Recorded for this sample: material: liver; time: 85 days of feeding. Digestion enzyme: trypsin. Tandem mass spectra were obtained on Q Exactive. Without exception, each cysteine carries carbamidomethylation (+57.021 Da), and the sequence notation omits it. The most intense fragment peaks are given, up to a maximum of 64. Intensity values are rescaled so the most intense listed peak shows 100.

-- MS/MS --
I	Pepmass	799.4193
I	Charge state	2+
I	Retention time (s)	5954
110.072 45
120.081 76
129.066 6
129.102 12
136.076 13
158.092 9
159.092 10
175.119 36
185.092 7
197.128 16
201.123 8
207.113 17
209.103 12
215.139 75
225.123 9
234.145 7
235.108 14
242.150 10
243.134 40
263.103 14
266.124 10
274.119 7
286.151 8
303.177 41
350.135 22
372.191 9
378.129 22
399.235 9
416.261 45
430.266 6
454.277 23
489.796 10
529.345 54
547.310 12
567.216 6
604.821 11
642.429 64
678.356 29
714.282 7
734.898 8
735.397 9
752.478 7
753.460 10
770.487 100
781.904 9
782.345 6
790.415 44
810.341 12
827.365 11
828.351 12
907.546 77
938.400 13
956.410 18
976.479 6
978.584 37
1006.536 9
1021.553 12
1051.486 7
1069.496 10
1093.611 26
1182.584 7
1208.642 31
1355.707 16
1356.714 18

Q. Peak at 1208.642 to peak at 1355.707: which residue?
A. The spacing comes out at 147.065. That corresponds to phenylalanine (F), residue mass 147.068.

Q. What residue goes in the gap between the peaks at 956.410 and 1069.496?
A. A gap of 113.086 fits leucine or isoleucine (L/I), residue mass 113.084.

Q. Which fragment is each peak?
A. 175.119 y1; 303.177 y3; 416.261 y4; 529.345 y5; 642.429 y6; 770.487 y7; 907.546 y8; 454.277 y8++; 978.584 y9; 489.796 y9++; 1093.611 y10; 547.310 y10++; 1208.642 y11; 604.821 y11++; 1355.707 y12; 678.356 y12++; 734.898 y13++; 243.134 b2; 828.351 b7; 956.410 b8; 1069.496 b9; 1182.584 b10; 158.092 y1-NH3; 286.151 y3-NH3; 399.235 y4-NH3; 753.460 y7-NH3; 225.123 b2-H2O; 372.191 b3-H2O; 810.341 b7-H2O; 938.400 b8-H2O; 1051.486 b9-H2O; 215.139 a2; 790.415 precursor-H2O++; 129.066 int. GA; 209.103 int. AH; 235.108 int. FD-CO; 242.150 int. QI; 263.103 int. FD; 266.124 int. HQ; 378.129 int. FDD; 110.072 H immonium; 120.081 F immonium; 735.397 y13++ iso1; 1356.714 y12 iso1

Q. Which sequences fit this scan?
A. ELFDDAHQIILGAR
How sure: almost certain

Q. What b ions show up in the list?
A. b2, b7, b8, b9 and b10.

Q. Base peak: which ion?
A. The peak at m/z 770.487 is y7: the last 7 residues (QIILGAR), charge 1+.

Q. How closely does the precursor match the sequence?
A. A theoretical m/z of 799.4203 puts the error at -1.2 ppm.